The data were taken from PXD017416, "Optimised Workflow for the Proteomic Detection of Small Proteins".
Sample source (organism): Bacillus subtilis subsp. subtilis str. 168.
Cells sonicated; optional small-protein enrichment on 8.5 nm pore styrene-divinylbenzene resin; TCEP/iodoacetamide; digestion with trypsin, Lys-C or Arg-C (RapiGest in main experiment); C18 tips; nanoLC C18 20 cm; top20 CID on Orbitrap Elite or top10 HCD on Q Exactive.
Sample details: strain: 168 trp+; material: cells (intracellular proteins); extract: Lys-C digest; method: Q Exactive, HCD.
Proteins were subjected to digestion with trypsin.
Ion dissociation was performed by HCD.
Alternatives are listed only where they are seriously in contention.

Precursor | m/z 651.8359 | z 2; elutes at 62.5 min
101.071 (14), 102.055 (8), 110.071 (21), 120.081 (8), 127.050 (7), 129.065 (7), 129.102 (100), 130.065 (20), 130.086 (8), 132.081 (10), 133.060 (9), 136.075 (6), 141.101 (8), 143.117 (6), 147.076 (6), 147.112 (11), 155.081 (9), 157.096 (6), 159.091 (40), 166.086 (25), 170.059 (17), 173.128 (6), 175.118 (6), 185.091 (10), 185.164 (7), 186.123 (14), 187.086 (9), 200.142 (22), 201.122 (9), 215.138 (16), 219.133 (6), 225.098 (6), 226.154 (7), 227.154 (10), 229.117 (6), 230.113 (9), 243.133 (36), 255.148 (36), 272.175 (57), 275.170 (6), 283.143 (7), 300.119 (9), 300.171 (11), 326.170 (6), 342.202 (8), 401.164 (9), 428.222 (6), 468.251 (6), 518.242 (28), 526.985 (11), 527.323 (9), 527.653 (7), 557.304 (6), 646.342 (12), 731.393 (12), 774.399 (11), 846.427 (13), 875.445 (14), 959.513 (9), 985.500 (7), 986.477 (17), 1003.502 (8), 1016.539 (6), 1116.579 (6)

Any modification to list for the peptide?
No, nothing to report.

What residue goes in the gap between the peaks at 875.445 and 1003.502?
The gap amounts to 128.057; the matching residue is glutamine (Q) at residue mass 128.059.

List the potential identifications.
WLQTGAKPSDTV (99%)

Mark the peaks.
219.133 y2 | 518.242 y5 | 646.342 y6 | 774.399 y8 | 875.445 y9 | 1003.502 y10 | 1116.579 y11 | 300.171 b2 | 428.222 b3 | 201.122 y2-H2O | 985.500 y10-H2O | 986.477 y10-NH3 | 272.175 a2 | 230.113 int TGA | 300.119 int PSD | 401.164 int PSDT | 101.071 Q immonium | 159.091 W immonium